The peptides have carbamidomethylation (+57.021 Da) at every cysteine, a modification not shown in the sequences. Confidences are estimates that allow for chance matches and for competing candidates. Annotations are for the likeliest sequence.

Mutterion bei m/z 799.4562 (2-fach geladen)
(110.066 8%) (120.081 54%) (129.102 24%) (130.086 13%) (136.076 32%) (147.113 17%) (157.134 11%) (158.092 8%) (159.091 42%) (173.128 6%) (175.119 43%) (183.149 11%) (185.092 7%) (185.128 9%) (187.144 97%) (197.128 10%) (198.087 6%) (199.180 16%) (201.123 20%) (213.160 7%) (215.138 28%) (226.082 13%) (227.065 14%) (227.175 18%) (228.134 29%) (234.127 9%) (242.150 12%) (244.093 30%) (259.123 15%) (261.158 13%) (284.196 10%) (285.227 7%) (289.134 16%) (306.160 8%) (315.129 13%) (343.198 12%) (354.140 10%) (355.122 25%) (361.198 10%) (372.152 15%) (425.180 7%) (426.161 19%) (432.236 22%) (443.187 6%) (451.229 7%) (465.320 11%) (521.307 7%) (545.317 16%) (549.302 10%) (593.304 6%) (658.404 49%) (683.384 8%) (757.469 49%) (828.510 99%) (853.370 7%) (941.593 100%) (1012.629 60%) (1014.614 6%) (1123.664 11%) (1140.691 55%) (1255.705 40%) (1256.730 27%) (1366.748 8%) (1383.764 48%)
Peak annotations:
y1	175.12
y2	361.20
y3	432.24
y4	545.32
y5	658.40
y6	757.47
y7	828.51
y8	941.59
y9	1012.63
y10	1140.69
y11	1255.71
y12	1383.76
b2	215.14
b3	343.20
y1-17	158.09
y10-17	1123.66
y12-17	1366.75
y12-18^2	683.38
b2-18	197.13
a2	187.14
internal AL-28	157.13
internal AL	185.13
internal LL-28	199.18
internal VL	213.16
internal LL	227.18
internal IQ	242.15
internal QD	244.09
internal LAV	284.20
internal DQA	315.13
internal QDQ	372.15
internal QDQA	443.19
W immonium	159.09
Top hit: TIQDQALAVLLAWR (0.99)
Formula: C73H120N20O20; Share of listed intensity explained: 67%; Bond coverage: 12 of 13; Precursor neutral mass: 1596.898 Da; Stretches of unproven order: T1-I2

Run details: Taxonomy: Schistosoma mansoni. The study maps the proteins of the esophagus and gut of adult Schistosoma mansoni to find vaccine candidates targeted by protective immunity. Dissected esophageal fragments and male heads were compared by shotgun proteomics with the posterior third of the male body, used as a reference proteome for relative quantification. The sample: material: male head; time: adult, 45 days after mouse infection; sex: male. Protease used: trypsin.